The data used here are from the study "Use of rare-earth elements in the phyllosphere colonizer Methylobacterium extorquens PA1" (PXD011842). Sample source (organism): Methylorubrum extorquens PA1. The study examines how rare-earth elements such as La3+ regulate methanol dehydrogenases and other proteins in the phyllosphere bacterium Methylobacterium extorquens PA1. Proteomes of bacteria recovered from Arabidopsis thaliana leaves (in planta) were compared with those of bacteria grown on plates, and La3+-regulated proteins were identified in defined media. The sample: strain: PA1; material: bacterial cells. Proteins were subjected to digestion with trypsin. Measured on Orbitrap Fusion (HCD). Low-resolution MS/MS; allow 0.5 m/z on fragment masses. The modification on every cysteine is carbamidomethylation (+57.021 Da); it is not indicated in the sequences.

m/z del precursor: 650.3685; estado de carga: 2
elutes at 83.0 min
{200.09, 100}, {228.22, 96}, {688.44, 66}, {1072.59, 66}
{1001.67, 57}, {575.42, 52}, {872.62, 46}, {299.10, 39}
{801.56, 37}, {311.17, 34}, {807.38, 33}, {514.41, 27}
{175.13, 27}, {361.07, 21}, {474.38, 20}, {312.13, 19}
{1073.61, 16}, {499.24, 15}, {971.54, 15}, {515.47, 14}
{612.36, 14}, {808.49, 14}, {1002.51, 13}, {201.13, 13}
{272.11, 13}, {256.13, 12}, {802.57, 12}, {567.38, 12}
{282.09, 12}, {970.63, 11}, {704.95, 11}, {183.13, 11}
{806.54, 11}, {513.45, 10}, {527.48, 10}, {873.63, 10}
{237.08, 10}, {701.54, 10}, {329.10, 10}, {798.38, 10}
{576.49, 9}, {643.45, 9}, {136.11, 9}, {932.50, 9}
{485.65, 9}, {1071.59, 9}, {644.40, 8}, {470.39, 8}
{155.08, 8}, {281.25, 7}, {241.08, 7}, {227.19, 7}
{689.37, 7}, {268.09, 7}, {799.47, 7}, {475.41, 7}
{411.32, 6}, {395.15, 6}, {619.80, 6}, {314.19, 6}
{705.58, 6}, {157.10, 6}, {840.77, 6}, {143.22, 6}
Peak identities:
a2+: 200.09
b2+: 228.22
y6+: 688.44
y10+: 1072.59
y9+: 1001.67
y5+: 575.42
y8+: 872.62
b3+: 299.10
y7+: 801.56
y1+: 175.13
y3+: 361.07
y4+: 474.38
y10+ isotope: 1073.61
b5+: 499.24
b6+: 612.36
y9+ isotope: 1002.51
y7+ isotope: 802.57
b3-NH3+: 282.09
y8+ isotope: 873.63
y5+ isotope: 576.49
b3-H2O+: 281.25
y6+ isotope: 689.37
y4+ isotope: 475.41
b4-NH3+: 411.32
y1-H2O+: 157.10
Candidate: NLAEALITLGER
Match confidence: 0.99
Calculated monoisotopic mass: 1298.7194 Da
Precursor neutral mass: 1298.722 Da
Order not fixed by the main ion series: N1-L2, G10-E11